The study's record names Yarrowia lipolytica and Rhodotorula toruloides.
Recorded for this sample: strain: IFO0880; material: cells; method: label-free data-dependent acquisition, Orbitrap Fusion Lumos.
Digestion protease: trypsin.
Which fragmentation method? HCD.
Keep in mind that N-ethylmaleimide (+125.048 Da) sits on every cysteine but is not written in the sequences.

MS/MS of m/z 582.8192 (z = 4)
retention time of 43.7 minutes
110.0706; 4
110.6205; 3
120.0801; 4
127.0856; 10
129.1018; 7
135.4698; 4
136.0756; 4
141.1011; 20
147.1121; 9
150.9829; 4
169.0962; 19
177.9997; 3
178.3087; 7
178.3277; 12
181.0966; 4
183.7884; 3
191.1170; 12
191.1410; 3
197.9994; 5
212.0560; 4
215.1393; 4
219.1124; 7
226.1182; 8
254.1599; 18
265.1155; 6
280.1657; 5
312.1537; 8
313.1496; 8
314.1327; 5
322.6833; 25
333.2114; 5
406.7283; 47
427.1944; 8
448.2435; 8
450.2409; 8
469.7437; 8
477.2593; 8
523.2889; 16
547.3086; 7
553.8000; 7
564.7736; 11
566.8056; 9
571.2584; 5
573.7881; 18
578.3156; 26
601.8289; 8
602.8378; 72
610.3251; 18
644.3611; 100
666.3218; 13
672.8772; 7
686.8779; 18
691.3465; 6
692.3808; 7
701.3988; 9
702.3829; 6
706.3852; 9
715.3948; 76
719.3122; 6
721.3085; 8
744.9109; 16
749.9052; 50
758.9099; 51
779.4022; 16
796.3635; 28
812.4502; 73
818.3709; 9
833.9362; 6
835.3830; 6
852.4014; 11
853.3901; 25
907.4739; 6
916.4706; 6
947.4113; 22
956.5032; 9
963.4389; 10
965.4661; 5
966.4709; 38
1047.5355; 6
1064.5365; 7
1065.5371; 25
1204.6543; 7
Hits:
- PRPGEEIKPTVPAGSPAPVDSVK, 99%
Mods: none | Elemental formula: C103H170N28O33 | Precursor mass error: -0.3 ppm | Cleavages seen: 13 of 22 | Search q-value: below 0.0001 | Residues the ladder does not order: P1-R2, P3-E6, K8-V11, P12-A13, S21-V22
Annotated peaks:
ion	m/z
y1-H2O	129.1018
PA-CO internal	141.1011
y1	147.1121
PA internal	169.0962
PAG internal	226.1182
b2	254.1599
PVD internal	312.1537
PAGS internal	313.1496
y6²⁺	322.6833
y3	333.2114
y8²⁺	406.7283
y4	448.2435
y9²⁺	450.2409
y10-H2O²⁺	469.7437
b14³⁺	477.2593
PTVPAG internal	523.2889
y5	547.3086
y12-H2O²⁺	553.8000
precursor-H2O⁴⁺	578.3156
b11²⁺	602.8378
y6	644.3611
b6	666.3218
b13²⁺	686.8779
y21³⁺	692.3808
y15-H2O²⁺	702.3829
b14-H2O²⁺	706.3852
y7	715.3948
b15-H2O²⁺	749.9052
b15²⁺	758.9099
b7	779.4022
y8	812.4502
b17-H2O²⁺	833.9362
y10	956.5032
b11	1204.6543